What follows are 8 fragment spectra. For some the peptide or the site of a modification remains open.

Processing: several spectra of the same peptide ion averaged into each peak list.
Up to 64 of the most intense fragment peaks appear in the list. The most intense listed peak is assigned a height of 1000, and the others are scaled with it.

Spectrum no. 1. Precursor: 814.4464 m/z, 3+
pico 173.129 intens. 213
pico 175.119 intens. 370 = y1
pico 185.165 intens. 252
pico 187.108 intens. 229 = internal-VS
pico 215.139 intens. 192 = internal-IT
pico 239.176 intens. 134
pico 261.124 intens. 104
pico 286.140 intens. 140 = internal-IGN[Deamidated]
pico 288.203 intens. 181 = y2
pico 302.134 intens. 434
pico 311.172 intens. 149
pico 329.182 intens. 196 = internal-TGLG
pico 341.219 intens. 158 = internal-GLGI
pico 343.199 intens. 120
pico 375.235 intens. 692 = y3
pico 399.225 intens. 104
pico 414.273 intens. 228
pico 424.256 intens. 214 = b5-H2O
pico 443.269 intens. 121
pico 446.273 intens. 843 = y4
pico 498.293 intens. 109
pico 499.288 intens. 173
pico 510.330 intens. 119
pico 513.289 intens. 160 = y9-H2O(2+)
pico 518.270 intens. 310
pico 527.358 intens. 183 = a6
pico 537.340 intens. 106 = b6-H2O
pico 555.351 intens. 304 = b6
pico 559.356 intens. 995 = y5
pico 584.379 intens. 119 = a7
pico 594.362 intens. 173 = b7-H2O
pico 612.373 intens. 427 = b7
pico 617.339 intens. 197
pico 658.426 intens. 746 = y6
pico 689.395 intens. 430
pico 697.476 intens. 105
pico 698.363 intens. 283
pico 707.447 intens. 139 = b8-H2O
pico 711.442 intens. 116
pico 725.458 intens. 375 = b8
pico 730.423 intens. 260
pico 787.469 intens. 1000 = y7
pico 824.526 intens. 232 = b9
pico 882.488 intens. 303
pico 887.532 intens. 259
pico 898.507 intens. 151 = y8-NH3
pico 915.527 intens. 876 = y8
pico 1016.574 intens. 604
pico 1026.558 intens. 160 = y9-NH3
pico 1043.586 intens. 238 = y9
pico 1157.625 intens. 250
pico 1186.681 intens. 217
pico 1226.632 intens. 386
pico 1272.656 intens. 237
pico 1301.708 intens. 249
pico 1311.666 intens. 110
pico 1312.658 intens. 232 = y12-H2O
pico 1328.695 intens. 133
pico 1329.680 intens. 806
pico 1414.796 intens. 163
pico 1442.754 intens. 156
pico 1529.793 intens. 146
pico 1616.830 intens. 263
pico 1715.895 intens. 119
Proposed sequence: AVITGLGIVSSIGN[Deamidated]N[Deamidated]QQEVLASLR [almost certain]
Backbone bonds with an ion: 13 of 23

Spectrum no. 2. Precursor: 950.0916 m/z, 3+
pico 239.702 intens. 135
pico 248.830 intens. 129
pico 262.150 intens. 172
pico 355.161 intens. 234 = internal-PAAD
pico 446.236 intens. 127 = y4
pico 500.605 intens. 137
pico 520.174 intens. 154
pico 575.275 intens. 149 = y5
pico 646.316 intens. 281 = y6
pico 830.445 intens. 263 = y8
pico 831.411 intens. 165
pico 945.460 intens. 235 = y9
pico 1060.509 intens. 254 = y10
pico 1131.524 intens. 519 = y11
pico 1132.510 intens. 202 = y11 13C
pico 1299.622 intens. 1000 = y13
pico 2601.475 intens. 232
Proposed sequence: DALN[Deamidated]SGSAGTEDEVTTPAADN[Deamidated]AIAEAAER [highly likely]
Backbone bonds with an ion: 8 of 28

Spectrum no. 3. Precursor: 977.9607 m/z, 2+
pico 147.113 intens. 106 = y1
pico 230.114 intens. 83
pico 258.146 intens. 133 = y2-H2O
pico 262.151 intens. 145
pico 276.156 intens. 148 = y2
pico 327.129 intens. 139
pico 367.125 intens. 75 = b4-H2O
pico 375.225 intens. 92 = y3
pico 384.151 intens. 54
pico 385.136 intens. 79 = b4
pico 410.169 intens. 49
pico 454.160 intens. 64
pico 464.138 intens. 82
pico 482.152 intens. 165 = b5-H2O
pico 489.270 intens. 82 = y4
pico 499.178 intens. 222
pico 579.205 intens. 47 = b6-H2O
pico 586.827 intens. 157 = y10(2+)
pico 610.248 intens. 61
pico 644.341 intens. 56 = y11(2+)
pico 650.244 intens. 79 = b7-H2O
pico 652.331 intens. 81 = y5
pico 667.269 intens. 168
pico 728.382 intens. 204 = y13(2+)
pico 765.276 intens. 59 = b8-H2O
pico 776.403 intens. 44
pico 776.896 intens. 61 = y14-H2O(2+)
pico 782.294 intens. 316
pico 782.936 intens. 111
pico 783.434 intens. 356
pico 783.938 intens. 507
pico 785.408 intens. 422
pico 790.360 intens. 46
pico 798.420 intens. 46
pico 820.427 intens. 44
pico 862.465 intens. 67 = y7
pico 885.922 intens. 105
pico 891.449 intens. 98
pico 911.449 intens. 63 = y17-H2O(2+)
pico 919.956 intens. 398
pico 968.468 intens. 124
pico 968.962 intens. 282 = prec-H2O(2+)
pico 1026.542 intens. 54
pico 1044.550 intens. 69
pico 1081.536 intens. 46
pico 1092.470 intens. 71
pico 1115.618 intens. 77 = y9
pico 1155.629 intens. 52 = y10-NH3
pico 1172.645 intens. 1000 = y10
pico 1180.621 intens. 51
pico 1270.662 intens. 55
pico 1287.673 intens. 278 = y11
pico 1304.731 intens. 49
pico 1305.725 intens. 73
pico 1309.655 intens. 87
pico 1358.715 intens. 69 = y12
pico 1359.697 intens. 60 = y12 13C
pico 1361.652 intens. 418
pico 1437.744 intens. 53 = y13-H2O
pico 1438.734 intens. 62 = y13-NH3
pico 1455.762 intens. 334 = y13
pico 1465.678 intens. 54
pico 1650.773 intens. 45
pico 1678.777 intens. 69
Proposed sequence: DGPDN[Deamidated]PAN[Deamidated]GPRPLYNVEK [almost certain]
Backbone bonds with an ion: 12 of 17

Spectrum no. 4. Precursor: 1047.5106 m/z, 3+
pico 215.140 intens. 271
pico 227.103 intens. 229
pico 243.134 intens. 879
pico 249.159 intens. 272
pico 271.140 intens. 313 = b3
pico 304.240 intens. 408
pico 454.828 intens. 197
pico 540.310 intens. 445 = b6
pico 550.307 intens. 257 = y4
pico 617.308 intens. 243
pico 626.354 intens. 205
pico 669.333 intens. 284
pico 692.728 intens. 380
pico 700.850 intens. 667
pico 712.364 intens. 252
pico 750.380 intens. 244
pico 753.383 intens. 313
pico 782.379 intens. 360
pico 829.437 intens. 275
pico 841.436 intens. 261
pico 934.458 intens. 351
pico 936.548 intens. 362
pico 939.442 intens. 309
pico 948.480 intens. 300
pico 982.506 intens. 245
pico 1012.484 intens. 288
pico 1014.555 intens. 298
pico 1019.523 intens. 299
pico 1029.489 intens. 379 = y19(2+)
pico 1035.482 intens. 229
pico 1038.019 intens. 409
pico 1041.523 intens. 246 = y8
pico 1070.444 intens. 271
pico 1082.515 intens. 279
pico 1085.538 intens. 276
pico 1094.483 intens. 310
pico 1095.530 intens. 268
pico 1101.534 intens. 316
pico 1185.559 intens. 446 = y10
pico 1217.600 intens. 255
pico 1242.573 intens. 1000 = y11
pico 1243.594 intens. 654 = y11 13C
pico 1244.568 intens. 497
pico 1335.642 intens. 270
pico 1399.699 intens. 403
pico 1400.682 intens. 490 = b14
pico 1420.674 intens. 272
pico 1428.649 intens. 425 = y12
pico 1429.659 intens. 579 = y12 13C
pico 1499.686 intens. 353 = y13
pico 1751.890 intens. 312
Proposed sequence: AQALGVSIN[Deamidated]DIN[Deamidated]TTLGAAWGGSYVNDFIDR [highly likely]
Backbone bonds with an ion: 10 of 29

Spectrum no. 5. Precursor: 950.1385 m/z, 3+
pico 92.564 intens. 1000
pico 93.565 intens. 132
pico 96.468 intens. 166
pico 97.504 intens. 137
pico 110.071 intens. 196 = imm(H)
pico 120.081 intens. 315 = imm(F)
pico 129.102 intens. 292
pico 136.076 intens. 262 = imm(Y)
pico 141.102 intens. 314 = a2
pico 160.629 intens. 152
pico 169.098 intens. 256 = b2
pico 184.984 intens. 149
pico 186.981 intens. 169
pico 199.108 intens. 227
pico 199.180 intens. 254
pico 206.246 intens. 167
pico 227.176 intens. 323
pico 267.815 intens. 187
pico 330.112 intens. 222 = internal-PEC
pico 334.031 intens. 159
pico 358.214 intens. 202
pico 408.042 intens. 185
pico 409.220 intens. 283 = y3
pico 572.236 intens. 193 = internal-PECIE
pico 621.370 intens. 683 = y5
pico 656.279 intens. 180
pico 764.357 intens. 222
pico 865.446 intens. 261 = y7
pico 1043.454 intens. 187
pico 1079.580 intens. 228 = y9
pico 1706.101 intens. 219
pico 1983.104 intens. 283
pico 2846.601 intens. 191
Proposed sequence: APECIEFANKHN[Deamidated]MALVTIEDLVAYR [less likely] or APECIEFAN[Deamidated]KHNMALVTIEDLVAYR [less likely]
These differ only in where the modification sits.

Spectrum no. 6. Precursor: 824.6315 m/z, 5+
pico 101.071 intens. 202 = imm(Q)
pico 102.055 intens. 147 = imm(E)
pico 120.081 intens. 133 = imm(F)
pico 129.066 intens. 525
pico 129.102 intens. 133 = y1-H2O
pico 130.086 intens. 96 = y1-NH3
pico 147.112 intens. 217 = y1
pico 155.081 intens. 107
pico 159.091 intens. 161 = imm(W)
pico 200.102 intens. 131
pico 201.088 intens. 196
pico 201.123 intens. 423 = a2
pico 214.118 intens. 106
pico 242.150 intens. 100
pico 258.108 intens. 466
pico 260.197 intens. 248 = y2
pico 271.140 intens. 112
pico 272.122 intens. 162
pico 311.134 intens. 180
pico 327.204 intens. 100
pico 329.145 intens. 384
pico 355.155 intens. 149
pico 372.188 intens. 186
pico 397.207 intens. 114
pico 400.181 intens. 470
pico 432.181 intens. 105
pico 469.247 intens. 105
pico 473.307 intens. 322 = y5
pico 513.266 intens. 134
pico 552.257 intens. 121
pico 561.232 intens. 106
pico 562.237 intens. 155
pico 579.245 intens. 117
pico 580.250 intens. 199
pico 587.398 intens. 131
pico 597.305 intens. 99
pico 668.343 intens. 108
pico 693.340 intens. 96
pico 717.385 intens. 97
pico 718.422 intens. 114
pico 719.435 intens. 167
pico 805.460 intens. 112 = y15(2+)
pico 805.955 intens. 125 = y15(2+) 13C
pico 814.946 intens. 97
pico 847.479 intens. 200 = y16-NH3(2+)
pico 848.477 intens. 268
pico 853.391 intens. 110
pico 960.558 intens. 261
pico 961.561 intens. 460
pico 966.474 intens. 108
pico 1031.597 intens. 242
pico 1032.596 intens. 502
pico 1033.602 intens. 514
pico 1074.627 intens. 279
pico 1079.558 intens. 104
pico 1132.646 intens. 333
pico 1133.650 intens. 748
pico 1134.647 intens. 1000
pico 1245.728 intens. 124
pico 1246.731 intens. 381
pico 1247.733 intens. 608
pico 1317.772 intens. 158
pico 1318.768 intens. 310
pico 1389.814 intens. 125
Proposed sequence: DIN[Deamidated]SLTSHLHEKDFLLTWEQTPDELKQVLDVAAALK [about even]

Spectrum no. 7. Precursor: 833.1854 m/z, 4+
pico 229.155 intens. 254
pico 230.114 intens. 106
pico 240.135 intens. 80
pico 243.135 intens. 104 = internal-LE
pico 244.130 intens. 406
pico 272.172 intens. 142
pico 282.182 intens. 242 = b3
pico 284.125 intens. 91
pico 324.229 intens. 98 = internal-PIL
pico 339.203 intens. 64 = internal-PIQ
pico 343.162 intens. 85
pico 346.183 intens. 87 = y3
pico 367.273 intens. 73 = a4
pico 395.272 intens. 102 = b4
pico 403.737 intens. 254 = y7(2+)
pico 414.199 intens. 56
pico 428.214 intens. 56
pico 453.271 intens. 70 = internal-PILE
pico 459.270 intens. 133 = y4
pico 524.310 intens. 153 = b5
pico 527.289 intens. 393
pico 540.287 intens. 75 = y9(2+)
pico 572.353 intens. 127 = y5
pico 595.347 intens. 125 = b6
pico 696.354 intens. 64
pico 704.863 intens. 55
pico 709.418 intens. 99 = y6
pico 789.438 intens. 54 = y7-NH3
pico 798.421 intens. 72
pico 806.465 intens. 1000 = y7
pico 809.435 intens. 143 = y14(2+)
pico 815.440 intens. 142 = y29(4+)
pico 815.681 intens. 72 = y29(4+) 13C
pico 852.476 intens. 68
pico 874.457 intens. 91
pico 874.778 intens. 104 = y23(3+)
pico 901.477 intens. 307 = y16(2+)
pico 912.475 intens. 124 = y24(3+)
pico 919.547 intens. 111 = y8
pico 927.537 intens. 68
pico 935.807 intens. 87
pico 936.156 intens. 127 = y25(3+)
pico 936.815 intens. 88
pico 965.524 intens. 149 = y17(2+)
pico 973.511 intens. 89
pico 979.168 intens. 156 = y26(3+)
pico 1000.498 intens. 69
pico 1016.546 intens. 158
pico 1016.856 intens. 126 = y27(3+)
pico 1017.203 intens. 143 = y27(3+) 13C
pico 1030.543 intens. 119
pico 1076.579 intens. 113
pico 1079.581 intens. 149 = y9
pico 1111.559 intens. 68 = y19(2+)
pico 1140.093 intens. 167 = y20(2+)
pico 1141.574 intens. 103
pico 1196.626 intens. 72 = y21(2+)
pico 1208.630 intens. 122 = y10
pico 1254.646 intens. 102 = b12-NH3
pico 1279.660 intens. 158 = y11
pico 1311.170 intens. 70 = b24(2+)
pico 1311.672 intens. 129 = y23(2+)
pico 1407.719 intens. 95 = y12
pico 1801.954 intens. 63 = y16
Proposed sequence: APILEALN[Deamidated]DLGYEKPSPIQAEC[Carbamidomethyl]IPHLLNGR [almost certain]
Backbone bonds with an ion: 22 of 29

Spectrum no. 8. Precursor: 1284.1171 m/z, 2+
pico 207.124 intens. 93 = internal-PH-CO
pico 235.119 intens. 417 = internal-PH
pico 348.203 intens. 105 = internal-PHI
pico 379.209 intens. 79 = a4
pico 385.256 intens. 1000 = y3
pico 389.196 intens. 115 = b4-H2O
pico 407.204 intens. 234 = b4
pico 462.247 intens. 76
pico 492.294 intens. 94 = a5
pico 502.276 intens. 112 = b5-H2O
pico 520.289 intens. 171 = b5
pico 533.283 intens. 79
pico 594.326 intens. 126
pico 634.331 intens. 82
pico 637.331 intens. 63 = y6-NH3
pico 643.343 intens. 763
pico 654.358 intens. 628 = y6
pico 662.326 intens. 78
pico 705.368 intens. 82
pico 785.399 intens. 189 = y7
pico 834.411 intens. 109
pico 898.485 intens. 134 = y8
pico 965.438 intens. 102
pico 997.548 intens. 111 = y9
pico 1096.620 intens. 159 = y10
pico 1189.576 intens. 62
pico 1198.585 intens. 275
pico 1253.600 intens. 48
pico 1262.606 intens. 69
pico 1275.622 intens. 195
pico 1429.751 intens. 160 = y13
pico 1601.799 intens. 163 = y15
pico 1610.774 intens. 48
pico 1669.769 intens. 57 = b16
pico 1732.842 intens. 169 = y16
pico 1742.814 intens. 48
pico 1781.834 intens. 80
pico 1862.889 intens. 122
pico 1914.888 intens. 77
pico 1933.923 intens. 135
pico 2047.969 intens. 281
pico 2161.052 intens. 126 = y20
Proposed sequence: ATPHIN[Deamidated]AEMGDFADVVLMPGDPLR [highly likely]
Backbone bonds with an ion: 11 of 23

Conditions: The sample originates from Escherichia coli. Fragmentation technique: HCD.